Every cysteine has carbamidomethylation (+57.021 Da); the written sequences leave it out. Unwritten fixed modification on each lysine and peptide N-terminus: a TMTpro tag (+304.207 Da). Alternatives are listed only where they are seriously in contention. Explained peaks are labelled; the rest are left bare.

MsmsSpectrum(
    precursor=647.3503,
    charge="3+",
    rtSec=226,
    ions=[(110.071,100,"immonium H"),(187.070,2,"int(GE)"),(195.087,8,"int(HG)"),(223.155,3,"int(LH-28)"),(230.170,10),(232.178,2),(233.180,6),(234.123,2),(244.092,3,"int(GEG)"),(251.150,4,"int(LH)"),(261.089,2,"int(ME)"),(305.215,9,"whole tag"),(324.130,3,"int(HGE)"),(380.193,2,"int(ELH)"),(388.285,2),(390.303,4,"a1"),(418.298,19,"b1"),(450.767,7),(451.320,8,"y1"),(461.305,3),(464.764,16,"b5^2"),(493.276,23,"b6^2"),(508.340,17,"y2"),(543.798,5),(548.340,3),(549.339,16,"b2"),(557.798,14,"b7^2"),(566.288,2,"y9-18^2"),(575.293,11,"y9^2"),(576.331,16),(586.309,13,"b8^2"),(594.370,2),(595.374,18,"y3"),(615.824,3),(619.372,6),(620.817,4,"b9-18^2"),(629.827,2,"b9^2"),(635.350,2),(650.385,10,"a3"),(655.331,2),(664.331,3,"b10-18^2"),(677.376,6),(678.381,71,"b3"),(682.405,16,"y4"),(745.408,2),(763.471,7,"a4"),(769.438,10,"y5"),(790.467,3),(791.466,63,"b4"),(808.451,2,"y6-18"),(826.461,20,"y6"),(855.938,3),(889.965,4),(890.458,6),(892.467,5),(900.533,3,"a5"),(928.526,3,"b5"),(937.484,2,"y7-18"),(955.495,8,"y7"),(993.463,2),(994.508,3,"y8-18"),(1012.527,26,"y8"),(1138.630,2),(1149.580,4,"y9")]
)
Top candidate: LMELHGEGSSSGK (99%)
Modifications: only the fixed ones; Elemental formula: C70[13C]14H140N18[15N]4O27S; Theoretical neutral mass: 1939.0330 Da; Mass error: -2.0 ppm; Protein: Small ribosomal subunit protein eS1 (RPS3A, P61247); Protein positions: 228-240; Species: Homo sapiens; Residues the ladder does not order: none

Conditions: Source species: Homo sapiens. Conditions of this sample: run type: fraction series; material: spinal cord tissue; extract: high-pH reversed-phase peptide fraction; fraction: 87. Proteolytic enzyme: trypsin. These are HCD spectra acquired on Orbitrap Astral.